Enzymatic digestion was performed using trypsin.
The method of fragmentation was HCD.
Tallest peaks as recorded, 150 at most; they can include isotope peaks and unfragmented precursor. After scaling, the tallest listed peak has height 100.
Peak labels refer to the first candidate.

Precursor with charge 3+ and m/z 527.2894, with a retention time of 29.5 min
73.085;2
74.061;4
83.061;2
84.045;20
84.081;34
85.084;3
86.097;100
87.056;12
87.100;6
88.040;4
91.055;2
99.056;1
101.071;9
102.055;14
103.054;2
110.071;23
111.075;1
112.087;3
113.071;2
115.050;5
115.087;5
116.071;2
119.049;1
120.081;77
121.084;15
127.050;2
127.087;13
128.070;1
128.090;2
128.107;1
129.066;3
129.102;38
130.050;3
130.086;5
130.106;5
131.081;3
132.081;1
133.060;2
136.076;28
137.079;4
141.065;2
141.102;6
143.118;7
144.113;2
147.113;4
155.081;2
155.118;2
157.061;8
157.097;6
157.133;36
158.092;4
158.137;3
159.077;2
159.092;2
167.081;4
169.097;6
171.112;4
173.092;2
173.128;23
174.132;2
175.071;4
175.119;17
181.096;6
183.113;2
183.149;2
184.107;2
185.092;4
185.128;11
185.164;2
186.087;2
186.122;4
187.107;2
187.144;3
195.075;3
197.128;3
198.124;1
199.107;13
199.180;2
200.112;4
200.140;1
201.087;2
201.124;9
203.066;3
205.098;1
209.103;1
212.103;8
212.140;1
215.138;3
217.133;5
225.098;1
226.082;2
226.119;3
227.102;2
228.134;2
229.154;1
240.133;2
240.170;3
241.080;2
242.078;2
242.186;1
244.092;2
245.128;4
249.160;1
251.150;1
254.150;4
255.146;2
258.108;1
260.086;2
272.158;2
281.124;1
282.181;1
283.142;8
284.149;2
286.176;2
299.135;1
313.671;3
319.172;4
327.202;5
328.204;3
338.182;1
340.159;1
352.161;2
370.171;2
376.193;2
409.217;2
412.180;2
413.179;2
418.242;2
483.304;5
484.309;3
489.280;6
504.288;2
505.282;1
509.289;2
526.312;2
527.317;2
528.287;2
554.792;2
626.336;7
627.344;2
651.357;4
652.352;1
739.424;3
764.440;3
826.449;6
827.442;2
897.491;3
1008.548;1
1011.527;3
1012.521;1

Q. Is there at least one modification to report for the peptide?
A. No modifications to list.

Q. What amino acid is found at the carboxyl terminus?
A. Arginine, i.e. R.

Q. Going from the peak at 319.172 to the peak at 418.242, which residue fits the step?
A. With a residue mass of 99.068, valine (V) matches the gap of 99.070.

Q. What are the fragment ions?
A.
175.119 y1
319.172 y3
418.242 y4
489.280 y5
626.336 y6
313.671 y6^2
739.424 y7
826.449 y8
897.491 y9
1011.527 y10
554.792 y11^2
185.128 b2
272.158 b3
158.092 y1-17
245.128 y2-17
254.150 b3-18
651.357 b14-17^2
157.133 a2
228.134 int. AVG
281.124 int. SPN-18
283.142 int. PNA
299.135 int. SPN
338.182 int. SLH
370.171 int. SPNA
409.217 int. ASLH
86.097 Imm-L/I
87.056 Imm-N
110.071 Imm-H
112.087 Imm-R-17
87.100 Imm-L/I iso1
111.075 Imm-H iso1
158.137 a2 iso1
627.344 y6 iso1

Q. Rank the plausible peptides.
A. AISLSPNASLHAVGSR
How sure: very strong, 99%

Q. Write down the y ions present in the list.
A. y1, y3, y4, y5, y6, y7, y8, y9, y10 and y11.

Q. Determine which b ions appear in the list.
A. b2 and b3.

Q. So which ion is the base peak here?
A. The peak at m/z 86.097 belongs to Imm-L/I, i.e. the immonium ion of leucine or isoleucine.

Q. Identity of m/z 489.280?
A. m/z 489.280, ion y5, the last 5 residues (AVGSR), charge 1+.